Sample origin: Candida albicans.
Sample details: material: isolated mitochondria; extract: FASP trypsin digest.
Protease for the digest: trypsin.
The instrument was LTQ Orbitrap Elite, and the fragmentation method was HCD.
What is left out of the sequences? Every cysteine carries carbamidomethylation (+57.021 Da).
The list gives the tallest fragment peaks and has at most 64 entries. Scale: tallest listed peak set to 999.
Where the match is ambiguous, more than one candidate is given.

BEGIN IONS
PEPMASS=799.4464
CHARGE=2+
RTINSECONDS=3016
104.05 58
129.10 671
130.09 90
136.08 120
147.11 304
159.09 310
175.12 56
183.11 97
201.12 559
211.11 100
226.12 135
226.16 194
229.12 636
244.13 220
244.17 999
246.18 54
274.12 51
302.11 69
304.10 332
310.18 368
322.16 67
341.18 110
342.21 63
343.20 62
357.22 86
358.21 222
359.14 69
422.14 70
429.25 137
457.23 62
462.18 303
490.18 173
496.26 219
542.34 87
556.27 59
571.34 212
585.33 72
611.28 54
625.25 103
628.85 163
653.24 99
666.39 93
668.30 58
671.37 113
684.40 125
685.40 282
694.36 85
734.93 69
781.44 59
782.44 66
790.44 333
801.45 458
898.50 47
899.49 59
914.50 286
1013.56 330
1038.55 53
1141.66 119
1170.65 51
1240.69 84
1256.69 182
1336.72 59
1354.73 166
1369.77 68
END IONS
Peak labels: 147.11 -> y1 | 244.17 -> y2 | 358.21 -> y3 | 429.25 -> y4 | 542.34 -> y5 | 671.37 -> y6 | 914.50 -> y8 | 1013.56 -> y9 | 1141.66 -> y10 | 571.34 -> y10++ | 1256.69 -> y11 | 628.85 -> y11++ | 1369.77 -> y12 | 685.40 -> y12++ | 734.93 -> y13++ | 229.12 -> b2 | 342.21 -> b3 | 457.23 -> b4 | 585.33 -> b5 | 684.40 -> b6 | 1240.69 -> b11 | 1354.73 -> b12 | 129.10 -> y1-H2O | 130.09 -> y1-NH3 | 226.16 -> y2-H2O | 341.18 -> y3-NH3 | 782.44 -> y7-NH3 | 211.11 -> b2-H2O | 666.39 -> b6-H2O | 1038.55 -> b9-H2O | 1336.72 -> b12-H2O | 201.12 -> a2 | 790.44 -> prec-H2O++ | 244.13 -> int. DK | 343.20 -> int. DKV | 357.22 -> int. IDK
Peptide candidates: {"EVIDKVDKEIANPK": "99%"}
Calculated monoisotopic mass: 1596.8723 Da | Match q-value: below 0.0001 | Protein: ATP synthase subunit 4 (ATP4, Q59ZE0) | Organism: Candida albicans | Measured neutral mass: 1596.878 Da